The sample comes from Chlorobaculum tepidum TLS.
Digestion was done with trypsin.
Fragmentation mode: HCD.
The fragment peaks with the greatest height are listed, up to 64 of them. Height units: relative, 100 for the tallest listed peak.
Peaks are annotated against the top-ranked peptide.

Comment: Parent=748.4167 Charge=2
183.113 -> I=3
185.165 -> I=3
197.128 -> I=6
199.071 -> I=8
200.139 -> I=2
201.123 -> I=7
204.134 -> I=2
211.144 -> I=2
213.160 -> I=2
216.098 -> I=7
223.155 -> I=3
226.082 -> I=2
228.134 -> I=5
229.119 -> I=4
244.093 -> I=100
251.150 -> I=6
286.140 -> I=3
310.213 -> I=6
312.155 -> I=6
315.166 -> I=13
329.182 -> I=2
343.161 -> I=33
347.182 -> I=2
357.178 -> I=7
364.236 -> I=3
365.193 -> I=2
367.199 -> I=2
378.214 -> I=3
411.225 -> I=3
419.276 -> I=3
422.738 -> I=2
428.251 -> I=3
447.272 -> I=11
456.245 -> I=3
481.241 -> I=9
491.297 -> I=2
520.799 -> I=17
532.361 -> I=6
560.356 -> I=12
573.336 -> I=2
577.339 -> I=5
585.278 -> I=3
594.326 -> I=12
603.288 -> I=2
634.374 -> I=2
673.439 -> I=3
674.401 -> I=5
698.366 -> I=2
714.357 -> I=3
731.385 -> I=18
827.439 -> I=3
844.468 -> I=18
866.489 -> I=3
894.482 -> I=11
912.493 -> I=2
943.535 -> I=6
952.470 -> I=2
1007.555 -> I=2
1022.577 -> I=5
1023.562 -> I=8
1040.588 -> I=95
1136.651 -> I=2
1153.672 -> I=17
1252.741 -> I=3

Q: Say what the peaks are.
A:
- internal VL-CO, 185.165
- internal PV, 197.128
- internal LN-CO, 200.139
- internal LP, 211.144
- internal VL, 213.160
- a(3), 216.098
- internal LH-CO, 223.155
- b(3)-H2O, 226.082
- internal LN, 228.134
- b(3), 244.093
- internal LH, 251.150
- internal VLP, 310.213
- a(4), 315.166
- b(4), 343.161
- internal LHL, 364.236
- internal HLN, 365.193
- y(3), 367.199
- y(7)^2, 422.738
- a(5), 428.251
- internal PVLH, 447.272
- b(5), 456.245
- y(4), 481.241
- y(9)^2, 520.799
- internal PVLHL, 560.356
- y(10)^2, 577.339
- y(5), 594.326
- internal PVLHLN, 674.401
- y(6)-NH3, 714.357
- y(6), 731.385
- y(7)-NH3, 827.439
- y(7), 844.468
- y(8), 943.535
- y(9)-NH3, 1023.562
- y(9), 1040.588
- y(10)-NH3, 1136.651
- y(10), 1153.672
- y(11), 1252.741

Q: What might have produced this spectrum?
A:
- DGAVLPVLHLNGYK (very high, 99%)

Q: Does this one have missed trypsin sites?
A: Zero.